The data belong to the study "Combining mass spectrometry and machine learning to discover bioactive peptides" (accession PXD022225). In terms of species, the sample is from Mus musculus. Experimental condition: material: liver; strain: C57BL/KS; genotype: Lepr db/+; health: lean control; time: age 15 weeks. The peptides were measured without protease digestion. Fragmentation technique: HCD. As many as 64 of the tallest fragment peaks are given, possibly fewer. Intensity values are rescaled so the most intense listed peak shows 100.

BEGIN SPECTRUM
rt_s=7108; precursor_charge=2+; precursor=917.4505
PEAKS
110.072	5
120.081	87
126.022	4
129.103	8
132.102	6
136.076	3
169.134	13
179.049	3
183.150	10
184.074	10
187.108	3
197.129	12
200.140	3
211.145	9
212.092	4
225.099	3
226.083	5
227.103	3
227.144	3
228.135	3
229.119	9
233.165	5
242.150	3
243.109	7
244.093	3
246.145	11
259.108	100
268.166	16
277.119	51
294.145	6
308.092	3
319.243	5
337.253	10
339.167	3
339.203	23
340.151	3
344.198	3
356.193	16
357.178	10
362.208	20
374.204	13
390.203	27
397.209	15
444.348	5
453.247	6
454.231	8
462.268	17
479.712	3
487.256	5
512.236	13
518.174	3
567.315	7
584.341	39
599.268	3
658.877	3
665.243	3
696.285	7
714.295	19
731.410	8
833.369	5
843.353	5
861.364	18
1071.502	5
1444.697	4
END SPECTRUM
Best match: [Acetyl]-SFIPVAEDSDFPIQNL, 99%
Calculated monoisotopic mass: 1832.8832 Da
Precursor mass error: +1.7 ppm
Explained intensity: 73%
Source protein: Fumarylacetoacetase (Fah, P35505)
Species: Mus musculus
Order not shown by the fragments: S1-F2, V5-D10, P12-I13
What each peak is: [(132.102, "y1"), (246.145, "y2"), (374.204, "y3"), (584.341, "y5"), (731.410, "y6"), (1444.697, "y13"), (277.119, "b2"), (390.203, "b3"), (487.256, "b4"), (228.135, "y2-H2O"), (229.119, "y2-NH3"), (356.193, "y3-H2O"), (357.178, "y3-NH3"), (567.315, "y5-NH3"), (259.108, "b2-H2O"), (362.208, "a3"), (169.134, "internal-PV-CO"), (183.150, "internal-IP-CO"), (197.129, "internal-PV"), (211.145, "internal-IP"), (242.150, "internal-IQ"), (243.109, "internal-QN"), (268.166, "internal-PVA"), (339.203, "internal-PIQ"), (397.209, "internal-PVAE"), (453.247, "internal-PIQN"), (512.236, "internal-PVAED"), (599.268, "internal-PVAEDS"), (120.081, "immonium F")]